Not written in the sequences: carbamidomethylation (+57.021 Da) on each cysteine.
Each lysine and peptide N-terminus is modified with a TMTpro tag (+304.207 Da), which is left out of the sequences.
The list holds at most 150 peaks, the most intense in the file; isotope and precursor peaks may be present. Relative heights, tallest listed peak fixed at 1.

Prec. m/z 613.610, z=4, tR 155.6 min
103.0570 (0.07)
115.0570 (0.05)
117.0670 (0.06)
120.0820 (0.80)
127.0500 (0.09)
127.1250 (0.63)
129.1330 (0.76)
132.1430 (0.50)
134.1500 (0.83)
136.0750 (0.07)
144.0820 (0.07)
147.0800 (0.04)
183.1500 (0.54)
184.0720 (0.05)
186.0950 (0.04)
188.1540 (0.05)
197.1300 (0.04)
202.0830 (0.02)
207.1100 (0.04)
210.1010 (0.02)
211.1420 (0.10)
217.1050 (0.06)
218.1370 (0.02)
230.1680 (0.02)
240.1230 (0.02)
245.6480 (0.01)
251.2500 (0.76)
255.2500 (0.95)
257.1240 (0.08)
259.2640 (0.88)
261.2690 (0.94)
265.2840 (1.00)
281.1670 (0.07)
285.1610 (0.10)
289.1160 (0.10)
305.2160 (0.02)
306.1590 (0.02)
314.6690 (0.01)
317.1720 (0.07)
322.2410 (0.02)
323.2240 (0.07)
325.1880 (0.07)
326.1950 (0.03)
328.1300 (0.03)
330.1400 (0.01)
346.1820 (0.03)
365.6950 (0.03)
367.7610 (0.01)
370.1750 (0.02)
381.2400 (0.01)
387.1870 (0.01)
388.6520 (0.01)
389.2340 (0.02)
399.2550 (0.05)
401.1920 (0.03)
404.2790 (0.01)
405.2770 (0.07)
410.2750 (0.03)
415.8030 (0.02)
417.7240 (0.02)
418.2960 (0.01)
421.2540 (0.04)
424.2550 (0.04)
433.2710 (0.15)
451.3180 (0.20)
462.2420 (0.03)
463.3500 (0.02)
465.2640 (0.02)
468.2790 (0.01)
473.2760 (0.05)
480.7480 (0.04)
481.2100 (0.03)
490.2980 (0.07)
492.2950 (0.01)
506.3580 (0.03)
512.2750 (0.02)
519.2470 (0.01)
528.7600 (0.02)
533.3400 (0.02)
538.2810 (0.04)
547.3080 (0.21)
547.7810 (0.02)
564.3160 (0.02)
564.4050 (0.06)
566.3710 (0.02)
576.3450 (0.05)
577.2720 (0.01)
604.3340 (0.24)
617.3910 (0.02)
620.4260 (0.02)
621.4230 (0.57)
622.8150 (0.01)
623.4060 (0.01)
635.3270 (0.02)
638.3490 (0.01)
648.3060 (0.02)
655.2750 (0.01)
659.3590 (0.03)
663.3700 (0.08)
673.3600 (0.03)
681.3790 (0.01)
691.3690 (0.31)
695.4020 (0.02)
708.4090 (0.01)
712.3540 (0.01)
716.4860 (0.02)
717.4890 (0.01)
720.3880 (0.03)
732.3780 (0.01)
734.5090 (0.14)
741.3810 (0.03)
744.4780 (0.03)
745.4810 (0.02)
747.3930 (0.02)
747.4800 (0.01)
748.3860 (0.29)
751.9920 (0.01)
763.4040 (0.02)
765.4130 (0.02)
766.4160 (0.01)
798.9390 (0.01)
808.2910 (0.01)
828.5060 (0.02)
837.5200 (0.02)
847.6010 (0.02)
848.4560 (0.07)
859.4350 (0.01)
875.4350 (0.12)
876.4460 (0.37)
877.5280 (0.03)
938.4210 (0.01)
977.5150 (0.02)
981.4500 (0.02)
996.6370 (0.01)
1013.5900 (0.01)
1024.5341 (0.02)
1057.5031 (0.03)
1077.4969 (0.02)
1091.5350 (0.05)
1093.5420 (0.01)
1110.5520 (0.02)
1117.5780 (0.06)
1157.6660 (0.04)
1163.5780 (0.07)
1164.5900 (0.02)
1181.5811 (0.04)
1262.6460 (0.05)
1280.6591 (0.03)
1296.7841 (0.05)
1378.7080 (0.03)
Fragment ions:
451.32 y1 +K
564.41 y2 +L
621.42 y3 +G
734.51 y4 +I
367.76 y4^2
847.60 y5 +L
433.27 b1 +Q
490.30 b2 +G
547.31 b3 +G
604.33 b4 +G
691.37 b5 +S
748.39 b6 +G
876.45 b7 +Q
1110.55 b9 +FS
1181.58 b10 +A
1280.66 b11 +V
473.28 b2-NH3
673.36 b5-H2O
859.44 b7-NH3
1163.58 b10-H2O
1262.65 b11-H2O
405.28 a1
663.37 a5
720.39 a6
848.46 a7
184.07 internal GGS-H2O
202.08 internal GGS
325.19 internal PLN
330.14 internal GSGQ
424.26 internal VPLN
120.08 immonium F
305.22 cleaved tag
127.13 reporter
129.13 reporter
132.14 reporter
134.15 reporter
1164.59 b10-H2O isotope
Ranked matches:
1. QGGGSGQFSAVPLNLIGLK (very high)
Modifications: only the fixed ones
Elemental formula: C98[13C]14H185N25[15N]4O31
Theoretical neutral mass: 2450.4142 Da
Bonds covered: 15 of 18
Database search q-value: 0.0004
Termini: one end was not made by the enzyme
Order taken from the database: F8-S9, P12-N14

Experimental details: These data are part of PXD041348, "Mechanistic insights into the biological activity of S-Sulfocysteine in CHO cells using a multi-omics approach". The sample analysed here came from Cricetulus griseus. Sample details: run type: fraction series; strain: CHO-K1 GS; material: cells; extract: tryptic peptides, high pH reversed-phase fraction; fraction: fraction 4. Enzyme used for proteolysis: trypsin. The mass spectrometer used for acquisition was timsTOF Pro.